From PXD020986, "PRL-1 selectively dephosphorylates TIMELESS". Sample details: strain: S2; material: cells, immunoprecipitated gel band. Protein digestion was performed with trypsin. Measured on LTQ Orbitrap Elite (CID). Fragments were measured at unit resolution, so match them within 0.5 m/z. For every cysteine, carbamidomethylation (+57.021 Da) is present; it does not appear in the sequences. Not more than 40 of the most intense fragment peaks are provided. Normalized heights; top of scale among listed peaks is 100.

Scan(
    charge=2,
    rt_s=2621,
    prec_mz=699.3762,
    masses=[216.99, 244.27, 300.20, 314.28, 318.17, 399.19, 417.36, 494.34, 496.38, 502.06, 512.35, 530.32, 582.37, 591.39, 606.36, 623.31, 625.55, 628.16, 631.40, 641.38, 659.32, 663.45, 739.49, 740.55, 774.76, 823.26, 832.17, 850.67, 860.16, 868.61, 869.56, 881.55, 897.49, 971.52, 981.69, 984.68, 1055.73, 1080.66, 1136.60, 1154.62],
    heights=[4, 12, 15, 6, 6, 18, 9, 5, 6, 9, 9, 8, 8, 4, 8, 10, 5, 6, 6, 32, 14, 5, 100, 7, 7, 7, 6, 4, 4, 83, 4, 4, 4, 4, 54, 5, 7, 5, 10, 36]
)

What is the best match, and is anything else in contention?
SETVLEPEVAVPK
Reliability: near certain
Lower-ranked matches: -

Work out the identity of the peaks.
739.49 is y7 | 868.61 is y8 | 981.69 is y9 | 1154.62 is b11 | 641.38 is b6-H2O | 399.19 is b4-H2O | 300.20 is b3-H2O | 659.32 is b6 | 244.27 is y2 | 1136.60 is b11-H2O | 512.35 is b5-H2O | 417.36 is b4 | 582.37 is y11-H2O++ | 530.32 is b5 | 1055.73 is b10 | 740.55 is y7 isotope | 631.40 is a6 | 496.38 is y5-NH3 | 318.17 is b3 | 984.68 is b9 | 625.55 is y6-NH3 | 1080.66 is y10 | 591.39 is y11++ | 869.56 is y8 isotope | 850.67 is y8-H2O | 216.99 is b2

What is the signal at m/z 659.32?
The signal at m/z 659.32 is annotated b6: the first 6 residues (SETVLE), charge 1+.

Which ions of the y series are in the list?
y2, y7, y8, y9, y10 and y11.

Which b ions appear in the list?
b2, b3, b4, b5, b6, b9, b10 and b11.